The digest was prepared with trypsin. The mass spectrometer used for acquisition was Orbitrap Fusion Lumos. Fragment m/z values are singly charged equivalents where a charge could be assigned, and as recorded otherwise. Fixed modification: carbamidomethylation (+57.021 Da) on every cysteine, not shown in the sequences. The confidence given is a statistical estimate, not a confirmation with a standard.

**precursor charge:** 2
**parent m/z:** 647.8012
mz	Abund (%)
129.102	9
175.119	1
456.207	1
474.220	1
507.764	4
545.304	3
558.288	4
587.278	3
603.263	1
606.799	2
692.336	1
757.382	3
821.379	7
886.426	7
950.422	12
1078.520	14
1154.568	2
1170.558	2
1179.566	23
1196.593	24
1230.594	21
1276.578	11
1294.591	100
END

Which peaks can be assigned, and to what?
y1 +R 175.119; y5 545.304; y6 +M(ox) 692.336; y7 +E 821.379; y8 +E 950.422; y9 +K 1078.520; y10 +T 1179.566; b4 474.220; b5 +E 603.263; y7-CH4SO 757.382; y8-CH4SO 886.426; b4-H2O 456.207; p 1294.591

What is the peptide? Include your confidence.
DTKEEM(ox)GELAR (99%)

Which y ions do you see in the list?
y1, y5, y6, y7, y8, y9 and y10.

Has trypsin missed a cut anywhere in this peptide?
The count is 1, after K3.

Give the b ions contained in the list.
b4 and b5.

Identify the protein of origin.
Unconventional myosin-XVIIIa (MYO18A, Q92614), residues 1882 to 1892.